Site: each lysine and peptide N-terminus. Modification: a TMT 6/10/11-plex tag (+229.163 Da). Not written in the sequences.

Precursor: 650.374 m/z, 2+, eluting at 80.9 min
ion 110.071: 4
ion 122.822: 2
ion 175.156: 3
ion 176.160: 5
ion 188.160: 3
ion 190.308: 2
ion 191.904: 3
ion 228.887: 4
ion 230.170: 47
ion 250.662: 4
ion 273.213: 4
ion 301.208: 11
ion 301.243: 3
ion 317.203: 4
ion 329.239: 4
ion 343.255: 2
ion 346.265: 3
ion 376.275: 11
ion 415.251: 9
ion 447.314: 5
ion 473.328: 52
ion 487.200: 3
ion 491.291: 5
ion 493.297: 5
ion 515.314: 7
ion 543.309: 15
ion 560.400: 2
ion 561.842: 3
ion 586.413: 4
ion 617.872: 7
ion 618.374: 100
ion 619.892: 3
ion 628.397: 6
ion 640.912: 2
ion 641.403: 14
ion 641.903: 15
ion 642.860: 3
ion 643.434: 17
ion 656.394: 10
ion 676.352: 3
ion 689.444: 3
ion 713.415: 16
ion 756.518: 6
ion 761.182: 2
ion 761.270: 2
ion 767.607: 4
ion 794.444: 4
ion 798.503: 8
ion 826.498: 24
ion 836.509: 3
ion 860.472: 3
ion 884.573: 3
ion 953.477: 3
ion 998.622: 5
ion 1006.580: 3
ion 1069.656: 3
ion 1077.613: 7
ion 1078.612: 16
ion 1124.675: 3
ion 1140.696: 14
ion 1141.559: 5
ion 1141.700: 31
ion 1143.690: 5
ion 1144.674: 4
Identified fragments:
230.170 cleaved tag
317.203 b1
376.275 y1
447.314 y2
560.400 y3
618.374 precursor-CH4SO 2+
676.352 b4-CH4SO
689.444 y4
836.509 y5
860.472 b6-CH4SO
Assignment: SM[+15.9949]FEIAK
P(correct): 90%
Elemental formula: C53[13C]8H100N10[15N]2O16S
Matched intensity: 31%
Bonds covered: 6 of 6
Residues whose order the peaks leave open: none
Apparently also in the isolation window: ANQLGLPK [z=2] - b2 415.251, y2 473.328, b3 543.309, y3 586.413, y4 643.434, b4 656.394, b5 713.415, y5 756.518, b6 826.498, y6 884.573, y7 998.622

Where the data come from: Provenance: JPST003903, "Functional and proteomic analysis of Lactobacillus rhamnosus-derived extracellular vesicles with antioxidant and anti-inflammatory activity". Material from Lacticaseibacillus rhamnosus was analysed. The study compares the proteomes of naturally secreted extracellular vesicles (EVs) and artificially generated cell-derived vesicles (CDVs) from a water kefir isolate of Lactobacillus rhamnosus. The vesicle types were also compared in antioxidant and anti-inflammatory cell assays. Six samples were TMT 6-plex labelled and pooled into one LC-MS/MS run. The sample: strain: BS-Pro-8 (KCTC 15876BP); material: bacterial vesicles (extracellular vesicles and cell-derived vesicles, pooled); method: TMT 6-plex, nano-LC C18, Orbitrap Exploris 480; tmt channels: extracellular vesicles and cell-derived vesicles. Peptides were produced with trypsin as the protease. Fragmented using HCD.